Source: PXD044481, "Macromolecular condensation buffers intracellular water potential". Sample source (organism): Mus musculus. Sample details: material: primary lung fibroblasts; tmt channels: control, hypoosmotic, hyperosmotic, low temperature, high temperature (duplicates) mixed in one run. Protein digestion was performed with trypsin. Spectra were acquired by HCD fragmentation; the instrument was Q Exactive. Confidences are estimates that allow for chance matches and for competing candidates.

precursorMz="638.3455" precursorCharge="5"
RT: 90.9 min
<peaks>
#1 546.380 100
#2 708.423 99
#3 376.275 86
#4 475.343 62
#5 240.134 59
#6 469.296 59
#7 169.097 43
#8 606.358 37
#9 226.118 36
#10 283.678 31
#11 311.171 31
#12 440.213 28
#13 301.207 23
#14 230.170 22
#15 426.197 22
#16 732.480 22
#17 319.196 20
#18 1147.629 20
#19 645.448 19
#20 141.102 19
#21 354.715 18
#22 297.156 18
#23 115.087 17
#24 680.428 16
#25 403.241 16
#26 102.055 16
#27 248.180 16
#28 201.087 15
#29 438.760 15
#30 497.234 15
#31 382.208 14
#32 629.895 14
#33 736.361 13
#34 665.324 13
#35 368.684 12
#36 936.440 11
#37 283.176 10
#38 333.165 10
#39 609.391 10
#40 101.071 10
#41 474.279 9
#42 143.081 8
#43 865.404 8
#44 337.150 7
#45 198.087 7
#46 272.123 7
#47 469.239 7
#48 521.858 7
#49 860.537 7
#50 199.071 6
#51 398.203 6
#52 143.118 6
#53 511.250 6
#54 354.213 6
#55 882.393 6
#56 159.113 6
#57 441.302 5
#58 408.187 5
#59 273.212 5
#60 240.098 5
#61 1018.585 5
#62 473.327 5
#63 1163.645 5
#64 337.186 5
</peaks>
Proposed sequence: [TMT6plex]-APAPAAPAAAEPQAEAPAAAASSEQSVAVK[TMT6plex] (90%)
PTMs: a TMT 6/10/11-plex tag on the N-terminus and a TMT 6/10/11-plex tag on K30
Chemical formula: C133[13C]8H229N35[15N]2O46
Theoretical neutral mass: 3186.6927 Da
Precursor mass error: -0.5 ppm
Explained intensity: 73%
Backbone bonds with an ion: 12 of 29
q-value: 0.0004
Organism: Mus musculus
Residues whose order the peaks leave open: P2-A3, P4-A6, P7-A10, P12-A21, S22-E24
Fragment ions: 376.275 [y1] | 475.343 [y2] | 546.380 [y3] | 645.448 [y4] | 732.480 [y5] | 860.537 [y6] | 1163.645 [y9] | 301.207 [b1] | 469.296 [b3] | 708.423 [b6] | 1018.585 [b10] | 1147.629 [b11] | 273.212 [a1] | 441.302 [a3] | 680.428 [a6] | 115.087 [int. AA-CO] | 141.102 [int. PA-CO] | 143.081 [int. AA] | 169.097 [int. PA] | 201.087 [int. AE] | 226.118 [int. PQ] | 240.134 [int. APA] | 272.123 [int. AAE] | 297.156 [int. PQA] | 311.171 [int. APAA] | 337.186 [int. PAPA] | 382.208 [int. PAAAA] | 426.197 [int. AEPQ] | 440.213 [int. PAAAE] | 469.239 [int. PAAAAS] | 497.234 [int. PQAEA] | 101.071 [immonium Q] | 102.055 [immonium E] | 230.170 [cleaved tag]